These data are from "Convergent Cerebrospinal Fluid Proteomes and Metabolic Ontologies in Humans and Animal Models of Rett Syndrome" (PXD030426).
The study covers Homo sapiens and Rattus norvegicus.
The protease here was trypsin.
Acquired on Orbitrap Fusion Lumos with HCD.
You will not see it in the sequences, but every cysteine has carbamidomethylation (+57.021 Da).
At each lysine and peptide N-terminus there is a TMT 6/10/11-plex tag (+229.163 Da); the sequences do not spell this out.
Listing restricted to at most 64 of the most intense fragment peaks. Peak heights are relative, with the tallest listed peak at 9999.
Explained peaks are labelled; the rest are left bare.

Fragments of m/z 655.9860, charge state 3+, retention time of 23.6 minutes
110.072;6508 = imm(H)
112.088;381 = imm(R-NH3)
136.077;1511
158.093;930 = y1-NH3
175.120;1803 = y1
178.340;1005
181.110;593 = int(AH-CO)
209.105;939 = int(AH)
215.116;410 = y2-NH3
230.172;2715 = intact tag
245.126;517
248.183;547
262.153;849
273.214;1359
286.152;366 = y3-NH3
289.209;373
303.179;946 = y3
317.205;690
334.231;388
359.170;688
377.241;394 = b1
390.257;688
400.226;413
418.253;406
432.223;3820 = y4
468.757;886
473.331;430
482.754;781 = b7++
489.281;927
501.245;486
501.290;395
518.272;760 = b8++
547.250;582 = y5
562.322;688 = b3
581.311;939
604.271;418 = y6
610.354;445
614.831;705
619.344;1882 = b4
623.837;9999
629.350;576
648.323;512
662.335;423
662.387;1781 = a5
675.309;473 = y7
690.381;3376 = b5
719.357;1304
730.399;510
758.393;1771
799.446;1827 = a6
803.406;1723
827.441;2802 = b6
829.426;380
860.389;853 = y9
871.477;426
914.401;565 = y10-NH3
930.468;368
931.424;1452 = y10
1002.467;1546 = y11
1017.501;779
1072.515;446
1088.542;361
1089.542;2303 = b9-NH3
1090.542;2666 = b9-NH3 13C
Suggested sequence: FGQGAHHAAGQAGN(+0.98)EAGR
Est. probability: 0.99
PTMs: deamidation on N14
Theoretical neutral mass: 1964.9404 Da
Precursor error: -2.2 ppm
Matched intensity: 57%
Bonds covered: 14 of 17
From protein: Suprabasin (SBSN, Q6UWP8)